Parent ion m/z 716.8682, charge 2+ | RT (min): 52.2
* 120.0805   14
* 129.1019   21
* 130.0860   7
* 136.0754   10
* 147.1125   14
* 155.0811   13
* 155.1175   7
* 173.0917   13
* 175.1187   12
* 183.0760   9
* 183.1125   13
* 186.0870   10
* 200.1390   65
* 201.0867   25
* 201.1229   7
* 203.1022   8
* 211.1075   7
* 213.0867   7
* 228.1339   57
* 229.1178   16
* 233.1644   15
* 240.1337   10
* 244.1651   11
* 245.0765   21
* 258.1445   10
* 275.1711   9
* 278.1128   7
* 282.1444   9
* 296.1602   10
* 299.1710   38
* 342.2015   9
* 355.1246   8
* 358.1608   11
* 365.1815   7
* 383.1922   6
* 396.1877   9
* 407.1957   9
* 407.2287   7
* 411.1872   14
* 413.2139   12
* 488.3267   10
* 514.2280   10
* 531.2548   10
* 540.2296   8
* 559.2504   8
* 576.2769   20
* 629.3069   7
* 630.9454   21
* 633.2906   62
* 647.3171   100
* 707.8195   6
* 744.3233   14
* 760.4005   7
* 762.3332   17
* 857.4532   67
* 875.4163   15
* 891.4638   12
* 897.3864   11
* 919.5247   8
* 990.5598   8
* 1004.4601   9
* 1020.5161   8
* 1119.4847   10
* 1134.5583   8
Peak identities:
y1-H2O: 129.1019
y1-NH3: 130.0860
imm(Y): 136.0754
y1: 147.1125
internal PG: 155.0811
internal AN: 186.0870
a2: 200.1390
b2-NH3: 211.1075
b2: 228.1339
internal NY: 278.1128
b3-NH3: 282.1444
b3: 299.1710
b4-NH3: 396.1877
b4: 413.2139
b5-NH3: 559.2504
b5: 576.2769
y6-H2O: 629.3069
y6: 647.3171
y7: 760.4005
y8: 857.4532
y9: 1020.5161
y10: 1134.5583
Proposed sequence: NLANYPLPGNMTK
Confidence: almost certain
Lower-ranked matches: none close
Backbone bonds with an ion: 7 of 12
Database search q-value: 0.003

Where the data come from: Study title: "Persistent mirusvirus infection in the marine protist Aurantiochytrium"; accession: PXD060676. Sample conditions: organism: Aurantiochytrium limacinum; strain: ATCC MYA-1381. Proteolytic enzyme: trypsin. Run on Orbitrap Fusion Lumos, fragmented with HCD.